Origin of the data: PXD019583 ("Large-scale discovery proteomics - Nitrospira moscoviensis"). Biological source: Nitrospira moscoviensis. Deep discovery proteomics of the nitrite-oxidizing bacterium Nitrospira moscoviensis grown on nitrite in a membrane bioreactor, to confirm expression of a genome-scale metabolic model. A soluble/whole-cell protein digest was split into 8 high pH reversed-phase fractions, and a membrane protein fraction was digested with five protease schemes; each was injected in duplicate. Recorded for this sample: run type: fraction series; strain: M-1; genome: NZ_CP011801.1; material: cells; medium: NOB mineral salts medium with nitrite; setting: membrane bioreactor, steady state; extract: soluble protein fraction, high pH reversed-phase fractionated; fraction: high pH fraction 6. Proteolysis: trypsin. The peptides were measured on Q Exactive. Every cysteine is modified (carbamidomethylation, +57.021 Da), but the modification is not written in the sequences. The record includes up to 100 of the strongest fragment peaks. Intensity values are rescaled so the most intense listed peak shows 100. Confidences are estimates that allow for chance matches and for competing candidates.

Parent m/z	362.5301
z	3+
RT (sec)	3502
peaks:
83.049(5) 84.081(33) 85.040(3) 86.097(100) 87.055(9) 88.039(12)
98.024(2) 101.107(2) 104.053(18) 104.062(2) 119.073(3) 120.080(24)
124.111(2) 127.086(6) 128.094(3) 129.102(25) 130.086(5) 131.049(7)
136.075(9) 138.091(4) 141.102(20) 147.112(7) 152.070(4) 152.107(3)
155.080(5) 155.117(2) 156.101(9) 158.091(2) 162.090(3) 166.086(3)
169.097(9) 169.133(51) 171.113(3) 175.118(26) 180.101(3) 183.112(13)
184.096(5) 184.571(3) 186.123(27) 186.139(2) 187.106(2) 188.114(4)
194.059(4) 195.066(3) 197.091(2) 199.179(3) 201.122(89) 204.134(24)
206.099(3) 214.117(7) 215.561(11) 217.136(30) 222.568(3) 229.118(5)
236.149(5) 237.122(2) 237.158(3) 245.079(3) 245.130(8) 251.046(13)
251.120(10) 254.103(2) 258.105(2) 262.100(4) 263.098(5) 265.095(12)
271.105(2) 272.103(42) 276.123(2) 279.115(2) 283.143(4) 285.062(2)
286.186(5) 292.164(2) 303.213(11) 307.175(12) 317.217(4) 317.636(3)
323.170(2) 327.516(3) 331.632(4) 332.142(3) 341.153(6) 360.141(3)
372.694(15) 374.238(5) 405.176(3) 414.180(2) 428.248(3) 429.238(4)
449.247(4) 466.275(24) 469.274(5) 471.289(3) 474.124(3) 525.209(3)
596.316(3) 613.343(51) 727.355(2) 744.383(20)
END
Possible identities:
#1 DLLMFYKR, almost certain
Molecular formula: C51H80N12O12S
Calculated monoisotopic mass: 1084.5739 Da
Precursor mass error: -5.0 ppm
Bond coverage: 6 of 7
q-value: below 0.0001
Species: Nitrospira moscoviensis
Neutral mass: 1084.568 Da
Order taken from the database: D1-L2
Ion assignments: 86.10 -> immonium L/I; 201.12 -> a2; 613.34 -> y4; 84.08 -> immonium K-NH3; 217.14 -> LM-CO internal; 175.12 -> y1; 466.28 -> y3; 120.08 -> immonium F; 744.38 -> y5; 104.05 -> immonium M; 372.69 -> y5^2+; 88.04 -> a1; 307.18 -> y4^2+; 303.21 -> y2; 251.12 -> MF-CO internal; 136.08 -> immonium Y; 245.13 -> LM internal; 286.19 -> y2-NH3; 229.12 -> b2; 429.24 -> y6^2+; 449.25 -> y3-NH3; 596.32 -> y4-NH3; 292.16 -> YK internal; 158.09 -> y1-NH3; 279.12 -> MF internal; 727.36 -> y5-NH3; 101.11 -> immonium K